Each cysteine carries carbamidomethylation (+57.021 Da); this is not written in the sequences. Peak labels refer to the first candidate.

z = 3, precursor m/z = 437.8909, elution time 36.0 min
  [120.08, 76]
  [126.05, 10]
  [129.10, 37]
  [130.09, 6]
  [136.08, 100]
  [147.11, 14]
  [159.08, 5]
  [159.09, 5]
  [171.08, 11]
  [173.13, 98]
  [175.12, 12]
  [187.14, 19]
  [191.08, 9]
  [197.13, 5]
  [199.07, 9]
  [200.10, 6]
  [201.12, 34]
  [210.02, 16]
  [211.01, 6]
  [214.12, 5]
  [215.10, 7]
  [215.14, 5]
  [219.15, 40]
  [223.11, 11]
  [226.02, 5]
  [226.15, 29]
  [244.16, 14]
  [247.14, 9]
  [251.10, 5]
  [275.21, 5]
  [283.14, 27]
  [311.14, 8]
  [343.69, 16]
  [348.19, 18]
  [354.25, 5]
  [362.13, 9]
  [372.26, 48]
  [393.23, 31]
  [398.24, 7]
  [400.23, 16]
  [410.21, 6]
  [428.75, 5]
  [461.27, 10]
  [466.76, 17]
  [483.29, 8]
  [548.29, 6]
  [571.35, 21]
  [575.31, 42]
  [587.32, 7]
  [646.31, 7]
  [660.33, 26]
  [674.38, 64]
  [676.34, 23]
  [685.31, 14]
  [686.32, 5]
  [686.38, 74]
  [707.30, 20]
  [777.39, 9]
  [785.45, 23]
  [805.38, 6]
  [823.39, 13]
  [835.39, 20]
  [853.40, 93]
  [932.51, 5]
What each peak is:
* 147.11 = y1
* 275.21 = y2
* 372.26 = y3
* 571.35 = y5
* 686.38 = y6
* 343.69 = y6^2
* 785.45 = y7
* 393.23 = y7^2
* 932.51 = y8
* 466.76 = y8^2
* 548.29 = y9^2
* 129.10 = y1-H2O
* 130.09 = y1-NH3
* 354.25 = y3-H2O
* 483.29 = y4-NH3
* 199.07 = b2-H2O
* 362.13 = b3-H2O
* 120.08 = immonium F
* 136.08 = immonium Y
Sequences that fit:
- ESYFVDAQPKK: 99%
Mods: none
Precursor mass error: +0.2 ppm
Explained intensity: 39%
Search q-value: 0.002
Precursor neutral mass: 1310.651 Da

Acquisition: The digest was prepared with trypsin. The peptides were measured on Q Exactive HF.